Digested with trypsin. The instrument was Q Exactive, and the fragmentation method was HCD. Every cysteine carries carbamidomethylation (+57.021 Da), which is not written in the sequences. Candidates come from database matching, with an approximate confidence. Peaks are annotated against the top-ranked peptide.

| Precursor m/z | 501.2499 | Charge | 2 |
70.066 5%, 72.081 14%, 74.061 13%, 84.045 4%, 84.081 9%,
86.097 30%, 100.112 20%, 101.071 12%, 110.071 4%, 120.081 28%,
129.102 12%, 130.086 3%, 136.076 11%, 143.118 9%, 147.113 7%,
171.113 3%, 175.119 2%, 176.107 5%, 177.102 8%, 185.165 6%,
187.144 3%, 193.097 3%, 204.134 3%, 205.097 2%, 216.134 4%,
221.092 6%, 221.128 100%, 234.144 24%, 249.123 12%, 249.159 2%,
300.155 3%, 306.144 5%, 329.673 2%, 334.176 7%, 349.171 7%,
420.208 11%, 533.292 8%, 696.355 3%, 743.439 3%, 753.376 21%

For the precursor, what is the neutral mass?
A neutral mass of 1000.485 Da follows from (m/z − 1.00728) × 2.

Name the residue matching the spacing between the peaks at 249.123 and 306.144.
The gap amounts to 57.021; the matching residue is glycine (G) at residue mass 57.021.

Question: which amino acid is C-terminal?
Lysine (K)

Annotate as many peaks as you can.
- 147.113: y1 +K
- 234.144: y2 +S
- 349.171: y3 +D
- 420.208: y4 +A
- 533.292: y5 +I
- 696.355: y6 +Y
- 753.376: y7 +G
- 249.123: b2 +TF
- 306.144: b3 +G
- 129.102: y1-H2O
- 130.086: y1-NH3
- 216.134: y2-H2O
- 74.061: a1
- 221.128: a2
- 177.102: int FG-CO
- 193.097: int GY-CO
- 205.097: int FG
- 221.092: int GY
- 300.155: int IAD
- 334.176: int GYI
- 84.081: K-NH3 immonium
- 86.097: L/I immonium
- 120.081: F immonium
- 136.076: Y immonium

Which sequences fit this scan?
{"TFGYIADSK": "almost certain, 99%"}

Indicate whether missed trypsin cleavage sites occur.
The peptide contains none.